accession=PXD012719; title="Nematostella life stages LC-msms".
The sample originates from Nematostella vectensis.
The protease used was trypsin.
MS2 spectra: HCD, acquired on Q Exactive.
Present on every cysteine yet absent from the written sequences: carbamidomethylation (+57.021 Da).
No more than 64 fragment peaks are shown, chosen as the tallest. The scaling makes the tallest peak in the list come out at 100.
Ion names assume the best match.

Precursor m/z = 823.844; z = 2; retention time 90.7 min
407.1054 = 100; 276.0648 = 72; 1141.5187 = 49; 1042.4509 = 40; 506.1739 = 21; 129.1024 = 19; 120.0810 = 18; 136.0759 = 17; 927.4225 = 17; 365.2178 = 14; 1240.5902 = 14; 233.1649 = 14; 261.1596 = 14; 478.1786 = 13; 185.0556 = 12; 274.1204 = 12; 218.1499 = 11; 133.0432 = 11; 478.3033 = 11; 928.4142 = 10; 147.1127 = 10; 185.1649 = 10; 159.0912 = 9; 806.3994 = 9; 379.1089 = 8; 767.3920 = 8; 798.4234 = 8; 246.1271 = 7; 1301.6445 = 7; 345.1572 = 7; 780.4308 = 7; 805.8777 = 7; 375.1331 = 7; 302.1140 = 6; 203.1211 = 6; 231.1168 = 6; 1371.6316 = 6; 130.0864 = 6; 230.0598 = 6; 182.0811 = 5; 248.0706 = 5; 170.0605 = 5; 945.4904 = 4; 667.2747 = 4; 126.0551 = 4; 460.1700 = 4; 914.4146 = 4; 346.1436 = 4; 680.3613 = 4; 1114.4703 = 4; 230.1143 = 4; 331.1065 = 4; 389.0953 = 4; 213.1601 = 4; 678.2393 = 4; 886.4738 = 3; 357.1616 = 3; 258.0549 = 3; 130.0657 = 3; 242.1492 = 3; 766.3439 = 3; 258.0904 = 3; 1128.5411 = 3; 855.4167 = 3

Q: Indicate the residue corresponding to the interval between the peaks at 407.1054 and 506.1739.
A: The step is 99.0685; valine (V) has residue mass 99.0684 and matches it.

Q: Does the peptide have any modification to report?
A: None to report.

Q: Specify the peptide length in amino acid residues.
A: 14 amino acid residues.

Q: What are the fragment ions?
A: {"y1": 147.11, "y2": 218.15, "y3": 365.22, "y4": 478.30, "y6": 680.36, "y7": 767.39, "y8": 927.42, "y9": 1042.45, "y10": 1141.52, "y11": 1240.59, "y12": 1371.63, "b2": 276.06, "b3": 407.11, "b4": 506.17, "y1-H2O": 129.10, "y1-NH3": 130.09, "b2-H2O": 258.05, "b3-H2O": 389.10, "a1": 133.04, "a2": 248.07, "a3": 379.11, "a4": 478.18, "internal MV-CO": 203.12, "internal MV": 231.12, "internal LF-CO": 233.16, "internal LF": 261.16, "internal DMV": 346.14, "internal VDC": 375.13, "imm F": 120.08}

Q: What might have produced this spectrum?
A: CDMVVDCSSDLFAK
Match probability: 0.99

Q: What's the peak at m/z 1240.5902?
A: The peak at m/z 1240.5902 comes from y11, that is, the last 11 residues (VVDCSSDLFAK), charge 1+.

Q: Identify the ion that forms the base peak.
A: The peak at m/z 407.1054 comes from b3, that is, the first 3 residues (CDM), charge 1+.

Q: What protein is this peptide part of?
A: glutathione transferase (NEMVEDRAFT_v1g236609, A7RT47), residues 90 to 103.

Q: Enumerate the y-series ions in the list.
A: y1, y2, y3, y4, y6, y7, y8, y9, y10, y11 and y12.